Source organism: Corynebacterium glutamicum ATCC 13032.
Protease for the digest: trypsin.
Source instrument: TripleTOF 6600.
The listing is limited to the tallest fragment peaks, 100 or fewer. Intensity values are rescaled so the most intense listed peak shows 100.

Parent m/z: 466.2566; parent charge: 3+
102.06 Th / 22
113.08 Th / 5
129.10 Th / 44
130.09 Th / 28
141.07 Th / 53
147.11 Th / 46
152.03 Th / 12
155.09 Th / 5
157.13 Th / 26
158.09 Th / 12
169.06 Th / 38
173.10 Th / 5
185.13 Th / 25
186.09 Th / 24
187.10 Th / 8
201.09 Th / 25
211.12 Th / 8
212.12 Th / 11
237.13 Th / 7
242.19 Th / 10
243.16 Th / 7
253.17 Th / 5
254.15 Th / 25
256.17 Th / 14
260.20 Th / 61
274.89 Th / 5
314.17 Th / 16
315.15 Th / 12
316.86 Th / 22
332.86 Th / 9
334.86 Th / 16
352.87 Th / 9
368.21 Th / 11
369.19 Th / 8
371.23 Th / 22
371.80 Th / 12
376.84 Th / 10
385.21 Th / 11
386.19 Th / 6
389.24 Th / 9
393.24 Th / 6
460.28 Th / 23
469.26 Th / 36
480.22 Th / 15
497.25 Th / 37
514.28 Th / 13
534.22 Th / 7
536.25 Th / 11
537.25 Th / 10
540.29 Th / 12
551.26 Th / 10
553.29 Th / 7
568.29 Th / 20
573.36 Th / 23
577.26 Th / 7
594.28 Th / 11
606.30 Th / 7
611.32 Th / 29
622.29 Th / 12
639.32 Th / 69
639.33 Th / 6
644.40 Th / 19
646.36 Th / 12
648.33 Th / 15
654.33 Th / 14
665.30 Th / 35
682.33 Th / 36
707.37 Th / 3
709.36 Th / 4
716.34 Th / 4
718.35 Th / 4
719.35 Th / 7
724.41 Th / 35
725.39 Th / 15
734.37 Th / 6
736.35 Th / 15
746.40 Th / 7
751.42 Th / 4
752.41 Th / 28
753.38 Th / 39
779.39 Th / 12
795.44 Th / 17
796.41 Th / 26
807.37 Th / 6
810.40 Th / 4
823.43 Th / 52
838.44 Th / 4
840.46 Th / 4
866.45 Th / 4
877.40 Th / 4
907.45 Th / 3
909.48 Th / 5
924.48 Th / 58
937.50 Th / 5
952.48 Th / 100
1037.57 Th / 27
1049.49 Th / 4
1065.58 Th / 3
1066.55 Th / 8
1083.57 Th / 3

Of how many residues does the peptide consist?
It has 13 residues.

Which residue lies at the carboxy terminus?
Lysine, symbol K.

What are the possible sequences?
ANPRNEAALAELK - secure

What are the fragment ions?
147.11 y1 | 260.20 y2 | 389.24 y3 | 460.28 y4 | 573.36 y5 | 644.40 y6 | 186.09 b2 | 553.29 b5 | 682.33 b6 | 937.50 b9 | 129.10 y1-18 | 130.09 y1-17 | 242.19 y2-18 | 371.23 y3-18 | 169.06 b2-17 | 211.12 b4-18(2+) | 536.25 b5-17 | 665.30 b6-17 | 736.35 b7-17 | 807.37 b8-17 | 158.09 a2 | 654.33 a6 | 256.17 int. AAL | 314.17 int. LAE | 368.21 int. NPR | 497.25 int. PRNE | 568.29 int. PRNEA